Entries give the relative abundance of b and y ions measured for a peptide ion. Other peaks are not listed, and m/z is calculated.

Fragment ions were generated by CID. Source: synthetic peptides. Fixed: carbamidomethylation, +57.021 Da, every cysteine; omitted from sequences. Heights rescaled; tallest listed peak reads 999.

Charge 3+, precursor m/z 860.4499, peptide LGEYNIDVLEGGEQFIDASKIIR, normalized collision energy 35
300.1554	21	b3
401.2871	21	y3
458.2847	21	y8++
463.2187	41	b4
577.2617	62	b5
616.4141	93	y5
660.3695	31	y11++
687.4512	52	y6
688.8802	62	y12++
690.3457	93	b6
717.3910	278	y13++
781.9123	247	y14++
802.4781	72	y7
805.3727	175	b7
838.4543	566	y15++
887.9885	227	y16++
904.4411	72	b8
915.5622	31	y8
945.5020	999	y17++
1002.0440	361	y18++
1017.5251	52	b9
1059.0656	474	y19++
1062.6306	52	y9
1090.0314	31	b20++
1140.5972	371	y20++
1146.5677	62	b10
1190.6892	21	y10
1203.5892	21	b11
1205.1184	41	y21++
1233.6292	134	y22++
1389.6532	10	b13
1517.7118	10	b14

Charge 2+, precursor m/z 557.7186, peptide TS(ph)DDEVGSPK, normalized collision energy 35
244.1656	60	y2
269.0533	10	b2
331.1976	40	y3
384.0803	10	b3
388.2191	60	y4
487.2875	999	y5
499.1072	40	b4
507.1948	40	y9++
616.3301	20	y6
628.1498	20	b5
727.2182	10	b6
731.3570	20	y7
784.2397	10	b7
846.3840	20	y8
871.2717	20	b8
968.3245	20	b9

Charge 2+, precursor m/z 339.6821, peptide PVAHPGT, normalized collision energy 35
197.1284	100	b2
251.6423	40	b5++
268.1656	20	b3
274.1397	999	y3
280.1530	410	b6++
291.1557	20	y6++
405.2245	939	b4
482.2358	300	y5
559.2987	20	b6
581.3042	80	y6

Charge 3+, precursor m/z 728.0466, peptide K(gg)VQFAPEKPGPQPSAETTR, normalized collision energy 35
342.2136	100	b2
377.2143	10	y3
470.2722	130	b3
493.7487	30	y9++
570.7858	170	y11++
577.2940	10	y5
598.8248	30	b10++
617.3406	100	b4
634.8333	110	y12++
647.3511	10	b11++
664.3260	40	y6
688.3777	290	b5
699.3546	10	y13++
711.3804	40	b12++
747.8810	999	y14++
761.3788	90	y7
783.3995	450	y15++
856.9338	300	y16++
903.4626	20	b16++
914.4730	40	b7
920.9630	350	y17++
970.4973	60	y18++
986.4902	20	y9
1042.5680	20	b8
1043.5116	20	y10
1140.5643	120	y11

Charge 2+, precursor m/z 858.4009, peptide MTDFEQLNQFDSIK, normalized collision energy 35
260.1969	20	y2
347.2289	190	y3
348.1224	120	b3
462.2558	250	y4
495.1908	80	b4
609.3243	420	y5
611.3091	20	y10++
624.2334	220	b5
684.8433	70	y11++
737.3828	390	y6
742.3568	100	y12++
752.2920	340	b6
792.8807	110	y13++
851.4258	999	y7
865.3760	70	b7
964.5098	749	y8
979.4189	120	b8
1092.5684	749	y9
1107.4775	230	b9
1221.6110	480	y10
1254.5459	200	b10
1368.6794	180	y11
1369.5729	310	b11
1456.6050	50	b12
1483.7063	110	y12
1569.6890	190	b13

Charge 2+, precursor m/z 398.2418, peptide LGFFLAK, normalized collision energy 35
147.1128	60	y1
171.1128	340	b2
218.1499	90	y2
313.1891	140	y5++
318.1812	90	b3
331.2340	160	y3
341.6998	40	y6++
465.2496	50	b4
478.3024	290	y4
578.3337	60	b5
625.3708	999	y5
649.3708	70	b6
682.3923	939	y6